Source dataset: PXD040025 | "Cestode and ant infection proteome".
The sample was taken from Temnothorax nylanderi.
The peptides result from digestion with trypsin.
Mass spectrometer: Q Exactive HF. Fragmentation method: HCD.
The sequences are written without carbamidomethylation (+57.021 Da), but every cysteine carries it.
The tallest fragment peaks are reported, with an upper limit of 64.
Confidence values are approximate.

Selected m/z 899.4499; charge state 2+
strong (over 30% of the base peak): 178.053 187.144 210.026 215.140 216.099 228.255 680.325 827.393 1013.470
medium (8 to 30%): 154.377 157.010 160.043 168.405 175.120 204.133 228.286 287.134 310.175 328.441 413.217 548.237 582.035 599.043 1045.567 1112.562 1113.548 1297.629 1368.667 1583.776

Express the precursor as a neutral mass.
It is 1796.885 Da, since (m/z − 1.00728) × 2 gives that value.

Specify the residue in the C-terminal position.
Lysine [K].

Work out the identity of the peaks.
y6 at 680.325 | a2 at 187.144 | y7 at 827.393 | y8 at 1013.470 | b2 at 215.140 | internal SQ at 216.099 | y11 at 1297.629 | y9 at 1112.562 | y2 at 310.175 | y12 at 1368.667 | y14 at 1583.776 | internal SQA at 287.134

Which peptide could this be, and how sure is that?
TISQAGQVWFPDSAYK
ID confidence: 99%
Lower-ranked matches: none